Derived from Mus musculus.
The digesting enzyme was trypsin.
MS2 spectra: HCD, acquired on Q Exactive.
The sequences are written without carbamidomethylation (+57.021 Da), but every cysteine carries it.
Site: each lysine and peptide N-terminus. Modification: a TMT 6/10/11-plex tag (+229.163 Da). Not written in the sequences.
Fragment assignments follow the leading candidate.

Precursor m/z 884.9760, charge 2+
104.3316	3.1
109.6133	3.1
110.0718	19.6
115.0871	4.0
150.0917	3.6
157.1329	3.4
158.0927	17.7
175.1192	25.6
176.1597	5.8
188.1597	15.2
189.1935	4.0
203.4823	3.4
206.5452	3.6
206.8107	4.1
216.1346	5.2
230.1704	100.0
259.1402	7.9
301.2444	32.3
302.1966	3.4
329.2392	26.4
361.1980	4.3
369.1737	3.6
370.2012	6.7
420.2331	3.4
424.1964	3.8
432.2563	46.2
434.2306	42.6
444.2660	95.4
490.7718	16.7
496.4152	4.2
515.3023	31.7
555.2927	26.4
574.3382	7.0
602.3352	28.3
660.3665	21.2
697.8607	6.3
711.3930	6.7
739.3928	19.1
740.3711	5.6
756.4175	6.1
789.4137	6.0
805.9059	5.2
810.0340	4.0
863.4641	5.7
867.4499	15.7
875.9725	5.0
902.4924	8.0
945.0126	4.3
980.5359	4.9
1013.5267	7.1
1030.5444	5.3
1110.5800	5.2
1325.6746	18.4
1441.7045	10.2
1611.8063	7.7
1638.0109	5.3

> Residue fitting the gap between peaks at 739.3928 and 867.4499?
It works out to 128.0571, which fits glutamine (Q) (residue mass 128.0586).

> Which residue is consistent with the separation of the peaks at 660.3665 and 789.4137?
Gap 129.0472: glutamate (E), residue mass 129.0426.

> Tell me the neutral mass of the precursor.
A neutral mass of 1767.937 Da follows from (m/z − 1.00728) × 2.

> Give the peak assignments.
175.1192 (y1), 432.2563 (y4), 660.3665 (y6), 789.4137 (y7), 902.4924 (y8), 1030.5444 (y9), 1325.6746 (y12), 329.2392 (b1), 444.2660 (b2), 515.3023 (b3), 602.3352 (b4), 739.3928 (b5), 867.4499 (b6), 980.5359 (b7), 490.7718 (b7++), 555.2927 (b8++), 697.8607 (b11++), 158.0927 (y1-NH3), 259.1402 (y2-NH3), 1013.5267 (y9-NH3), 301.2444 (a1), 574.3382 (a4), 875.9725 (p-H2O++), 424.1964 (int ASHQ), 110.0718 (Imm-H), 230.1704 (intact tag)

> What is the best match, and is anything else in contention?
VDASHQIEVEGVTR
Conf.: secure, 99%

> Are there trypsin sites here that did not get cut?
Count: 0.

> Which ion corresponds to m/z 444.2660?
Assignment for m/z 444.2660: b2, i.e. the first 2 residues (VD), charge 1+.

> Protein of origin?
Xin actin-binding repeat-containing protein 2 (Xirp2, Q4U4S6), residues 732 to 745.

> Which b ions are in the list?
b1, b2, b3, b4, b5, b6, b7, b8 and b11.